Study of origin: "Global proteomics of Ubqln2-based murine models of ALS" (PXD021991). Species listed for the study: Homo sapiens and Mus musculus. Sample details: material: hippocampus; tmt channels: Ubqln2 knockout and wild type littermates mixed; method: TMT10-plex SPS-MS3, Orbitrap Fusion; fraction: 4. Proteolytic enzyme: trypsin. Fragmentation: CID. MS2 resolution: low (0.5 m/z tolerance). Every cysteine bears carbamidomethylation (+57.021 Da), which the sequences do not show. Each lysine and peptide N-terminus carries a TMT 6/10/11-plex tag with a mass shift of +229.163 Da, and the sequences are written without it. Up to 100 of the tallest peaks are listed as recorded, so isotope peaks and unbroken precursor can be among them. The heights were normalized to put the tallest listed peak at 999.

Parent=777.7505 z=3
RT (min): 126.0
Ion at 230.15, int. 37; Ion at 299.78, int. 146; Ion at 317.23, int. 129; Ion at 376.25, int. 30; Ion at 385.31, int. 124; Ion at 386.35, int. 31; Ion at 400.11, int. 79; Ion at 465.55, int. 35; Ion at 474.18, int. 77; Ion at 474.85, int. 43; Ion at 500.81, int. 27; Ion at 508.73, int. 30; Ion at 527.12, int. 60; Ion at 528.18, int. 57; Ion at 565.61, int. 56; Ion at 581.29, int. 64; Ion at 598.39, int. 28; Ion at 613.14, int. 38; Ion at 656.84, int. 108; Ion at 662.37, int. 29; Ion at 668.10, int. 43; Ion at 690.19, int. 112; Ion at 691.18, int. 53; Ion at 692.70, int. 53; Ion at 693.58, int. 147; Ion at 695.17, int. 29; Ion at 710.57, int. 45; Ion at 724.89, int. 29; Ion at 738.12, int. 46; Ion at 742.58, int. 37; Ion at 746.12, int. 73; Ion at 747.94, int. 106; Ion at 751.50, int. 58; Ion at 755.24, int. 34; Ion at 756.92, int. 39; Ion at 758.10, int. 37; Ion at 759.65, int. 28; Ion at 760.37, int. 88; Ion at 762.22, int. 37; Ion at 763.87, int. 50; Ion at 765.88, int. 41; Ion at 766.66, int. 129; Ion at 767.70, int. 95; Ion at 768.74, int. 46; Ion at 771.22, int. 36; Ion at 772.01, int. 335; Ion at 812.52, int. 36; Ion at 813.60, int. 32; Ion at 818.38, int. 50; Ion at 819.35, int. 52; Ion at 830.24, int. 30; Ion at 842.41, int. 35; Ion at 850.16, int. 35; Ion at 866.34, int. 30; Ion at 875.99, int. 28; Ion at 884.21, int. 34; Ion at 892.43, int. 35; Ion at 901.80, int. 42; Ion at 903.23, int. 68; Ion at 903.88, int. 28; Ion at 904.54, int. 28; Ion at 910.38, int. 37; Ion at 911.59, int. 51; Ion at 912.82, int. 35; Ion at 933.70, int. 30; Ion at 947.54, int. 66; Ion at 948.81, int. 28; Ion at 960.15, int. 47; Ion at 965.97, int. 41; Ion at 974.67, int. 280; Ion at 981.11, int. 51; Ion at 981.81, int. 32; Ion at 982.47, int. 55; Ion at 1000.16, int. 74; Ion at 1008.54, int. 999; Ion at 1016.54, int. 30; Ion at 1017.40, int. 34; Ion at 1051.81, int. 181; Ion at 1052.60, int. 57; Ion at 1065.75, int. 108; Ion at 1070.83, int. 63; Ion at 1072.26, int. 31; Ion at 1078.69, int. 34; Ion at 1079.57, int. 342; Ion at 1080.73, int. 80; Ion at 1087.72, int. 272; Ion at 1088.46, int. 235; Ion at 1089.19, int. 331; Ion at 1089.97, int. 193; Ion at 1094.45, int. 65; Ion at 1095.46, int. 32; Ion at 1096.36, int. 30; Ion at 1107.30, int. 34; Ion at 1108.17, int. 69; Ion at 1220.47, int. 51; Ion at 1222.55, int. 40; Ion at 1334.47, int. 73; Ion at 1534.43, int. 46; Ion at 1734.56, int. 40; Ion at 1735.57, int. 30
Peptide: SPLYQECLLAEAEGRPLR [0.99]
PTMs: only the fixed ones; Calculated monoisotopic mass: 2330.2256 Da; Matched intensity: 13%; Bond coverage: 6 of 17; Species: Mus musculus; Stretches of unproven order: P2-Y4, C7-E13, G14-R15, P16-R18
Peak annotations: 299.78 y5²⁺, 317.23 b1, 385.31 y3, 598.39 y5, 690.19 b4, 691.18 b4 iso1, 772.01 prec-H2O³⁺, 818.38 b5, 947.54 b6